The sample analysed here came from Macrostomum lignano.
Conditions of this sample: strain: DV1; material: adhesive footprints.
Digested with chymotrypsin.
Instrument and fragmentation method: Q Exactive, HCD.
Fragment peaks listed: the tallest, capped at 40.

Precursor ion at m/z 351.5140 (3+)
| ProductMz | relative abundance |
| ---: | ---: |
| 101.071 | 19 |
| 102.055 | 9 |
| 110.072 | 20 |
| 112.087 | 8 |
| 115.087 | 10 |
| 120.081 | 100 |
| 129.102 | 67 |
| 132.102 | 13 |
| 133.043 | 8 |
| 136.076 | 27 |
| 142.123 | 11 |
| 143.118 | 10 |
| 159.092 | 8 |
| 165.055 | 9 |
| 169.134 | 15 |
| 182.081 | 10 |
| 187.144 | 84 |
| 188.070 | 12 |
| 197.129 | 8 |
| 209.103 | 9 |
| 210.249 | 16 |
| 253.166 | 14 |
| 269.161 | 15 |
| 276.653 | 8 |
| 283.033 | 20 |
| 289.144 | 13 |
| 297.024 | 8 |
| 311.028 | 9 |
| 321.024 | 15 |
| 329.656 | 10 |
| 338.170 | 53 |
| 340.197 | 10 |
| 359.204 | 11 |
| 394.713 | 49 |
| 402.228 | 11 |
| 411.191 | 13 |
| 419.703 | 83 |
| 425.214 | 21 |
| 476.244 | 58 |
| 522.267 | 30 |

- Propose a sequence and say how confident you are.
  TIRC(cam)PSRY 0.99

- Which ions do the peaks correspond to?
  112.09 -> R-NH3 immonium; 133.04 -> C(cam) immonium; 136.08 -> Y immonium; 182.08 -> y1; 187.14 -> a2; 197.13 -> b2-H2O; 411.19 -> y6-NH3++; 419.70 -> y6++; 425.21 -> y3; 476.24 -> y7++; 522.27 -> y4

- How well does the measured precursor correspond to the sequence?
  Using the theoretical m/z of 351.5150, one obtains an error of -3.0 ppm.